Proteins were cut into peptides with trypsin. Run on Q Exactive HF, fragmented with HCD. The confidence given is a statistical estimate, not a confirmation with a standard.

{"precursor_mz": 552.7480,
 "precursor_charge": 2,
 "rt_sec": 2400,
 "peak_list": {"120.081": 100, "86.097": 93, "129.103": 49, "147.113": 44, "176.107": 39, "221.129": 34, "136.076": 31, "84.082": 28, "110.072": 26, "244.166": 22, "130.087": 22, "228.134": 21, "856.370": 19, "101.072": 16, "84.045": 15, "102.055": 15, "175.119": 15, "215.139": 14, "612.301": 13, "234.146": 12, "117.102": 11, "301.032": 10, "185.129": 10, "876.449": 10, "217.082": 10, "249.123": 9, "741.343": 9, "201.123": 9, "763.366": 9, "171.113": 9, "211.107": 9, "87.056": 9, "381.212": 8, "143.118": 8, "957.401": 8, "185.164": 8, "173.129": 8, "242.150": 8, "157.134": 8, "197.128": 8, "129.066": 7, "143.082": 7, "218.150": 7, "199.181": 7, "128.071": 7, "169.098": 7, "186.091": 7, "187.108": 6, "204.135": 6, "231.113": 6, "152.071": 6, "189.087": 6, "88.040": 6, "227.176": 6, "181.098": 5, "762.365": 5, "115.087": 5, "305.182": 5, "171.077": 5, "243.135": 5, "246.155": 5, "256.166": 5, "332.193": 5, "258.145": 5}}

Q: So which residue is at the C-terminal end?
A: K, that is, lysine.

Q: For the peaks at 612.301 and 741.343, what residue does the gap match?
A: The gap equals 129.042 and corresponds to glutamate (E), which has a residue mass of 129.043.

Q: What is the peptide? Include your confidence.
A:
- FTDEGSSFSK, 99%

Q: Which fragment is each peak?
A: Imm-F = 120.08; y1-H2O = 129.10; y1 = 147.11; a2 = 221.13; Imm-K-NH3 = 84.08; y1-NH3 = 130.09; y8 = 856.37; Imm-E-H2O = 84.05; Imm-E = 102.06; y6 = 612.30; y2 = 234.15; b2 = 249.12; y7 = 741.34; y3 = 381.21; b2-H2O = 231.11; Imm-D = 88.04

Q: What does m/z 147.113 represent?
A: The signal at m/z 147.113 is annotated y1: the last residue (K), charge 1+.

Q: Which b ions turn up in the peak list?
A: b2.

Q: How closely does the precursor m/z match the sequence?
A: The calculated value is m/z 552.7458, and the resulting error is +3.9 ppm.

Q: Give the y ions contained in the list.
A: y1, y2, y3, y6, y7 and y8.